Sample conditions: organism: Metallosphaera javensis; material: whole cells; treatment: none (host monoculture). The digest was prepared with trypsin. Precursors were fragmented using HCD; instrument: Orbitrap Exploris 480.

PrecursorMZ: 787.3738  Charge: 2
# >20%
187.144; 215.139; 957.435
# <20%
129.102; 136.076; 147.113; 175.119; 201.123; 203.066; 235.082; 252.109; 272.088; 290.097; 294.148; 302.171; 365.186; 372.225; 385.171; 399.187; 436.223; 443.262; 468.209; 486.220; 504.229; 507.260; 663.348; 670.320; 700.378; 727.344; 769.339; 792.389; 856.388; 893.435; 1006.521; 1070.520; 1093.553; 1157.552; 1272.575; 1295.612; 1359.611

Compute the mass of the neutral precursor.
The neutral mass is 1572.733 Da, from (m/z − 1.00728) × 2.

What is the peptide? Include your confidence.
TISDSITEGYAAAM(+15.99)K
Confidence: secure, 99%
Not ruled out: none close

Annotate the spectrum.
129.102 → y1-H2O
136.076 → Imm-Y
147.113 → y1
187.144 → a2
201.123 → int IS
203.066 → int SD
215.139 → b2
272.088 → int SDS-H2O
290.097 → int SDS
294.148 → y2
302.171 → b3
365.186 → y3
372.225 → y4-CH4SO
399.187 → b4-H2O
436.223 → y4
443.262 → y5-CH4SO
486.220 → b5-H2O
504.229 → b5
507.260 → y5
663.348 → y7-CH4SO
670.320 → y6
727.344 → y7
792.389 → y8-CH4SO
856.388 → y8
893.435 → y9-CH4SO
957.435 → y9
1006.521 → y10-CH4SO
1070.520 → y10
1093.553 → y11-CH4SO
1157.552 → y11
1272.575 → y12
1295.612 → y13-CH4SO
1359.611 → y13

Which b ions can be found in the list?
b2, b3 and b5.

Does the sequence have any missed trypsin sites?
Zero.